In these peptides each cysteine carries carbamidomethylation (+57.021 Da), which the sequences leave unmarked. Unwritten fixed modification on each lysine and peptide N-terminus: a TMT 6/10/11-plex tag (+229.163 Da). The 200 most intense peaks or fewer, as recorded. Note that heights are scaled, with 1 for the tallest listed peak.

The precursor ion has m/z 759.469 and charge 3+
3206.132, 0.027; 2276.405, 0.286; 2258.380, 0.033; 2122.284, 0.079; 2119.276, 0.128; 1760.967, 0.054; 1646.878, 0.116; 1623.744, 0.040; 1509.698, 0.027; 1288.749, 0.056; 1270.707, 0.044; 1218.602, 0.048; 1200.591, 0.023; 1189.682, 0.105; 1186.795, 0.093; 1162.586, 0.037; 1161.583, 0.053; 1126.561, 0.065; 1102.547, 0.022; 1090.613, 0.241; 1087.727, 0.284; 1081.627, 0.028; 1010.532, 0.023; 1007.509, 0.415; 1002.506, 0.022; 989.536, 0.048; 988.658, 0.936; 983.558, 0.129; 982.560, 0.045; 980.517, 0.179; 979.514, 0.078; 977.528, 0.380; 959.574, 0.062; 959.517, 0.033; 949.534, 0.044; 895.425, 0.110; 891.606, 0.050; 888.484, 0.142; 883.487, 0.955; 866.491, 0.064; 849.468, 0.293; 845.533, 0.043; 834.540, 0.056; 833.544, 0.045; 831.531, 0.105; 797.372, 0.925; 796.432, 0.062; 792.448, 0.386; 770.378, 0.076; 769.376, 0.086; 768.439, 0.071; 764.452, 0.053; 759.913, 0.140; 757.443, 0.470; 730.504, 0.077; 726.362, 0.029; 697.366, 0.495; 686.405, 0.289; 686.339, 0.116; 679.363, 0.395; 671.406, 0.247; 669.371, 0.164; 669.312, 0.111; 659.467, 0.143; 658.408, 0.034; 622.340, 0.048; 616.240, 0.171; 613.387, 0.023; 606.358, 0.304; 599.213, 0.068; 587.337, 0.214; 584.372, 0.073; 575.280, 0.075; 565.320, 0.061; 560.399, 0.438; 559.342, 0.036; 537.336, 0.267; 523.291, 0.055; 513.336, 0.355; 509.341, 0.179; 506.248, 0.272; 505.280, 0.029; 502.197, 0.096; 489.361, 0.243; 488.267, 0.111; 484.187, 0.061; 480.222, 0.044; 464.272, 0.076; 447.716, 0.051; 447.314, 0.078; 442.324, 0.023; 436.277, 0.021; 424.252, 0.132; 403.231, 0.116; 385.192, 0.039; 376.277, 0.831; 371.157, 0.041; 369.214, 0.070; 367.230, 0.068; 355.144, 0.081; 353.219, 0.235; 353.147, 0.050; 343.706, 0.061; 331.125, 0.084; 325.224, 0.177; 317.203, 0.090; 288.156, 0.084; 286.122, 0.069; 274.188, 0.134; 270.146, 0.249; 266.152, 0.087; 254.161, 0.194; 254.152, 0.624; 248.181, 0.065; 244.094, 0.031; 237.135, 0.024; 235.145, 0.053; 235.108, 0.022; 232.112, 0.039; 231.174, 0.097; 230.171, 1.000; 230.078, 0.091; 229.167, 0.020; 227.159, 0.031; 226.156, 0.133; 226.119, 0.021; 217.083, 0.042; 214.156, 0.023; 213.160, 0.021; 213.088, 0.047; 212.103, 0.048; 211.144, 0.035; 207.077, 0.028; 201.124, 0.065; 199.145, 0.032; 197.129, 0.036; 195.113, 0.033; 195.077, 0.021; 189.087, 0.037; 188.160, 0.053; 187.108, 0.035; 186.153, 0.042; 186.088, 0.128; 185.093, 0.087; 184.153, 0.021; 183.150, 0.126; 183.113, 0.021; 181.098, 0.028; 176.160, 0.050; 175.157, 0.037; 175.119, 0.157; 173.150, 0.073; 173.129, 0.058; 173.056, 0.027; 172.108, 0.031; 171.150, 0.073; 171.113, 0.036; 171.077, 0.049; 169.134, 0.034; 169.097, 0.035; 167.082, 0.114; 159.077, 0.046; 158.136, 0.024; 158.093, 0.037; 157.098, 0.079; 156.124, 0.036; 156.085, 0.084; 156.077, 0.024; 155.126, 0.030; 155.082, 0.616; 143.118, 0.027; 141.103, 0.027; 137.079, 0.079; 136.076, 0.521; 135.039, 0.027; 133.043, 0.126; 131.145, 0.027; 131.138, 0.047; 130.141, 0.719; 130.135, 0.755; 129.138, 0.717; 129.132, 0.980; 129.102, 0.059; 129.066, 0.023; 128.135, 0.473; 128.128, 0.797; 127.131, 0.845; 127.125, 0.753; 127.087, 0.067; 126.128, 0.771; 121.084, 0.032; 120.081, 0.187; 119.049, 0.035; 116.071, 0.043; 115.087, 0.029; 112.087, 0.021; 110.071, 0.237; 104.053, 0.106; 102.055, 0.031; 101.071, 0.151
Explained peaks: 376.28 y1; 447.31 y2; 891.61 y4; 988.66 y5; 1087.73 y6; 1186.80 y7; 317.20 b1; 464.27 b2; 565.32 b3; 622.34 b4; 679.36 b5; 792.45 b6; 849.47 b7; 977.53 b8; 1090.61 b9; 1189.68 b10; 1288.75 b11; 959.52 b8-H2O; 436.28 a2; 764.45 a6; 949.53 a8; 2276.41 p; 613.39 PSKA internal; 101.07 imm(Q); 120.08 imm(F); 230.17 cleaved tag; 126.13 reporter; 127.13 reporter; 127.13 reporter; 128.13 reporter; 128.14 reporter; 129.13 reporter; 129.14 reporter; 130.14 reporter; 130.14 reporter; 131.14 reporter; 131.15 reporter; 121.08 imm(F) iso1; 231.17 cleaved tag iso1
Interpretation: SFTGGLGQLVVPSKAK (confident, 99%)
Modifications: only the fixed ones | Calculated mass: 2275.3872 Da | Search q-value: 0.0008 | From protein: TSC22 domain family protein 4 (TSC22D4, Q9Y3Q8) | Residues the ladder does not order: S13-K14

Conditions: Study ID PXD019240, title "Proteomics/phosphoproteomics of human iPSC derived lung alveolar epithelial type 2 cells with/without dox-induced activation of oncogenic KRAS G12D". Sample organism: Homo sapiens. Experimental condition: strain: iPSC line with NKX2-1 GFP and SFTPC tdTomato reporters; material: iPSC-derived alveolar epithelial type 2 cells; genotype: doxycycline-inducible KRAS G12D in AAVS1; extract: whole proteome; tmt mix: doxycycline vs vehicle. The enzyme used for digestion was trypsin. Recorded on Q Exactive HF-X. Where isotope peaks gave a fragment's charge, it was converted to its singly charged m/z.